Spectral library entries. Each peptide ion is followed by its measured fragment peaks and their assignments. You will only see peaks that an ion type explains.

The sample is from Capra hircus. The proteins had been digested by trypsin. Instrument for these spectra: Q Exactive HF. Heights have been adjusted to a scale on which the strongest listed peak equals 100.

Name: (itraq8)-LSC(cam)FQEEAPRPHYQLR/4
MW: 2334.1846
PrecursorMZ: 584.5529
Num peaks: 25
101.071 38 imm(Q)
102.055 27 imm(E)
133.043 84 imm(C(cam))
136.076 30 imm(Y)
158.093 18 y1-NH3
175.119 68 y1
241.083 20 int(EE-H2O)
259.093 92 int(EE)
418.294 100 b1
487.315 60 b2-H2O
505.324 42 b2
525.283 22 y8-NH3(2+)
533.800 29 y8(2+)
569.318 71 y9(2+)
579.326 20 y4
633.840 52 y10(2+)
637.358 24 a3
665.357 47 b3
689.351 19 y11-H2O(2+)
698.359 80 y11(2+)
753.878 48 y12-NH3(2+)
762.388 49 y12(2+)
813.435 94 y6
835.921 23 y13(2+)
1049.559 36 y8-NH3
Confidence in the match: high